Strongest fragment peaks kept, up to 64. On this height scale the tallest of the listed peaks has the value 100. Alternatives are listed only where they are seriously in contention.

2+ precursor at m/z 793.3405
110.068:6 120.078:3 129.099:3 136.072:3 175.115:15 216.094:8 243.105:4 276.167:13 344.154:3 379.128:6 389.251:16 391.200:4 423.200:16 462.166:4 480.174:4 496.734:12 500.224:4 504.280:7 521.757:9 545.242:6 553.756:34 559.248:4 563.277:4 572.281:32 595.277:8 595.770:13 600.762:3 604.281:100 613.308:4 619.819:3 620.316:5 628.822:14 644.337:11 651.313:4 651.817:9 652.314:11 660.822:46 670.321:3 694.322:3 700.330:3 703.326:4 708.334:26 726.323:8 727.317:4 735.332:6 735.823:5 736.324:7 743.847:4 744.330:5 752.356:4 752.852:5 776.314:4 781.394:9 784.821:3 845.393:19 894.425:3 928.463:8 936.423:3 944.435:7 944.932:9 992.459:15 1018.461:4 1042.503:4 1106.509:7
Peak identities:
ion	m/z
y(2)	276.167
y(3)	389.251
y(4)	504.280
y(5)	651.313
y(6)	708.334
y(7)	845.393
y(7)^2	423.200
y(8)	992.459
y(8)^2	496.734
y(9)	1106.509
y(9)^2	553.756
y(10)^2	604.281
y(11)^2	660.822
y(12)^2	736.324
b(3)	379.128
b(4)	480.174
y(6)-64	644.337
y(7)-64	781.394
y(7)-64^2	391.200
y(8)-64	928.463
y(9)-64	1042.503
y(9)-64^2	521.757
y(9)-17^2	545.242
y(10)-64^2	572.281
y(10)-18^2	595.277
y(10)-17^2	595.770
y(11)-64^2	628.822
y(11)-18^2	651.817
y(11)-17^2	652.314
y(12)-18^2	727.317
b(4)-18	462.166
prec-17^2	784.821
int TNFH	500.224
Assignment: NC[Trioxidation]LTNFHGM[Oxidation]DLTR
Probability correct: 90%
Alternative assignments: -
Elemental formula: C63H100N20O24S2; Calculated mass: 1584.6661 Da; Precursor error: +0.2 ppm; Cleavages seen: 11 of 12; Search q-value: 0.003; Protein: Small ribosomal subunit protein eS1 (RPS3A, P61247); Precursor neutral mass: 1584.666 Da; Residues whose order the peaks leave open: T12-R13

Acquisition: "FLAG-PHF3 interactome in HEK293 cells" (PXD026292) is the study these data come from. The sample derives from Homo sapiens. Conditions of this sample: strain: HEK293T; material: cells (anti-FLAG immunoprecipitate); treatment: empty vector control; time: 48 h after transfection; extract: glycine eluate, trypsin digest. Protease: trypsin. Data were collected with HCD fragmentation on Q Exactive.